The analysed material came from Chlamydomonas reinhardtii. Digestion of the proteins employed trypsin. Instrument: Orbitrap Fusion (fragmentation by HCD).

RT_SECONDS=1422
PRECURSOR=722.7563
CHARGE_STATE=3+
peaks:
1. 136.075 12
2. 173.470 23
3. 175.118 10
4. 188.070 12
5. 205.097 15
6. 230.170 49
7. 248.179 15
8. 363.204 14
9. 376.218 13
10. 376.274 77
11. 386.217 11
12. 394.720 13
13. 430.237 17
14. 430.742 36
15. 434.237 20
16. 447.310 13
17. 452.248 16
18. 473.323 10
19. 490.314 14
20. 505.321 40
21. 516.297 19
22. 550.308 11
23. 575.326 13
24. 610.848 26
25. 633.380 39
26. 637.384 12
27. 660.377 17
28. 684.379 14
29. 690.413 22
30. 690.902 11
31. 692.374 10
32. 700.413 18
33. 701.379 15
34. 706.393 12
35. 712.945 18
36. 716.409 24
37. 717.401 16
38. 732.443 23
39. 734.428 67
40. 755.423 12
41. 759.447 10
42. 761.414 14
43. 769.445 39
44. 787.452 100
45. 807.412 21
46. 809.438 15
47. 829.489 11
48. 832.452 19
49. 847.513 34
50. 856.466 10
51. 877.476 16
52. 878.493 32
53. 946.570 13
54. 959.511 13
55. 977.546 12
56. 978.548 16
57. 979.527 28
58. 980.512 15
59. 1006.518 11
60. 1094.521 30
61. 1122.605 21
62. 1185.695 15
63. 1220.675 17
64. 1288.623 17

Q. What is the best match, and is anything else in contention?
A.
* [TMT6plex]-IQQTSPPPAAVLTQEK[TMT6plex] 99%

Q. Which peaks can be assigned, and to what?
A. 787.452: b5, 376.274: y1, 734.428: y4, 230.170: cleaved tag, 505.321: y2, 633.380: y3, 769.445: b5-H2O, 847.513: y5, 716.409: y4-H2O, 690.413: y11(2+), 434.237: internal PPPAA, 700.413: b4, 1220.675: b10, 717.401: y4-NH3, 1185.695: y9, 363.204: internal PPPA, 946.570: y6, 829.489: y5-H2O

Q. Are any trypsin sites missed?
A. None.

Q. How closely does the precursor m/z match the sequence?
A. The error is +0.4 ppm relative to the theoretical m/z of 722.7560.

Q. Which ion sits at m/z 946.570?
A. Identity of m/z 946.570: y6 - the last 6 residues (VLTQEK), charge 1+.

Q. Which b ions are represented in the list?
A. b4, b5 and b10.